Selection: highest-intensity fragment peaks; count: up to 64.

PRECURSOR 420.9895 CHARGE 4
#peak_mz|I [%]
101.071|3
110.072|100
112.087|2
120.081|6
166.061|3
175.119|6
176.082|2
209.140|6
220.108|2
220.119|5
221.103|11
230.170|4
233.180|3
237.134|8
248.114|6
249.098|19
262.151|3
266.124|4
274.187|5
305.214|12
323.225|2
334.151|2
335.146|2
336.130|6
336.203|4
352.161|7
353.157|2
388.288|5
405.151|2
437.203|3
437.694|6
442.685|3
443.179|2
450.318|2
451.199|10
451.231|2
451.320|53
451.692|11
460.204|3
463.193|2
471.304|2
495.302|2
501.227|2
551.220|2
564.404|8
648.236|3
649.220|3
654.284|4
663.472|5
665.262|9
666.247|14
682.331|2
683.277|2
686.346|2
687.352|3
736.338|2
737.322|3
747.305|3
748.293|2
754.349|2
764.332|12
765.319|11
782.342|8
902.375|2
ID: QHSSQDVHVVLK[TMTpro]
Confidence: almost certain, 99%
Modifications: a TMTpro tag on K12; Monoisotopic mass: 1679.9280 Da; Precursor mass error: +0.6 ppm; Protein match: NSFL1 cofactor p47 (NSFL1C, Q9UNZ2); Precursor neutral mass: 1679.929 Da; Residues whose order the peaks leave open: Q1-H2, S4-D6
Fragment ions: 101.071 a1; 110.072 immonium H; 209.140 internal VH-CO; 237.134 internal VH; 248.114 b2-H2O; 249.098 b2-NH3; 266.124 b2; 305.214 cleaved tag; 335.146 b3-H2O; 336.130 b3-NH3; 336.203 internal VHV; 352.161 internal DVH; 353.157 b3; 451.199 b8-H2O++; 451.231 internal DVHV; 451.320 y1; 451.692 b8-NH3++; 460.204 b8++; 501.227 b9-NH3++; 551.220 b5-NH3; 564.404 y2; 663.472 y3; 665.262 b6-H2O; 666.247 b6-NH3; 683.277 b6; 754.349 a7; 764.332 b7-H2O; 765.319 b7-NH3; 782.342 b7; 902.375 b8-NH3

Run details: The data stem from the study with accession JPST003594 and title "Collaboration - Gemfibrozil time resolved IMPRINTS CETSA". Species of origin: Homo sapiens. Recorded for this sample: strain: PC3; fraction: 7. The enzyme used for digestion was trypsin. MS instrument: Q Exactive | fragmentation: HCD.